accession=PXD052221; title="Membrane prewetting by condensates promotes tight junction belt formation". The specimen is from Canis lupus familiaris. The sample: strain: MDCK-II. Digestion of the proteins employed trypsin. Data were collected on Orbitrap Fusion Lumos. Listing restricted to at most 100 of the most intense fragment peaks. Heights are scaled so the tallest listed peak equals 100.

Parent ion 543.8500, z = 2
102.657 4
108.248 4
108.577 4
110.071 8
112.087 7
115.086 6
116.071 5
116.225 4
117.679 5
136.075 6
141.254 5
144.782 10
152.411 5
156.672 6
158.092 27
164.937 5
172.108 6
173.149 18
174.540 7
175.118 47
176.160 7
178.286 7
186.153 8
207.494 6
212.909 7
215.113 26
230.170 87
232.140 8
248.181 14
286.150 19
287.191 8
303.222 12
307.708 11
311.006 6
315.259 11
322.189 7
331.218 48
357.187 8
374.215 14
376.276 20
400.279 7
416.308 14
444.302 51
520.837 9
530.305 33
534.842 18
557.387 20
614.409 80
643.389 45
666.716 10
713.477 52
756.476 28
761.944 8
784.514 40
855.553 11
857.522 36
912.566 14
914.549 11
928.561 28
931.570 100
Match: [TMT6plex]-TIIGVAAGR, probability 0.90
Molecular formula: C45[13C]4H88N13[15N]O13
Calculated monoisotopic mass: 1085.6760 Da
Intensity explained: 62%
Backbone bonds with an ion: 8 of 8
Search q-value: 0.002
Neutral mass: 1085.685 Da
Residues whose order the peaks leave open: none
Interpreted peaks: 112.087 imm R-17, 158.092 y1-17, 175.118 y1, 215.113 y2-17, 230.170 intact tag, 232.140 y2, 286.150 y3-17, 303.222 a1, 331.218 b1, 357.187 y4-17, 374.215 y4, 416.308 a2, 444.302 b2, 530.305 y6, 534.842 parent-18^2+, 557.387 b3, 614.409 b4, 643.389 y7, 713.477 b5, 756.476 y8, 784.514 b6, 855.553 b7, 912.566 b8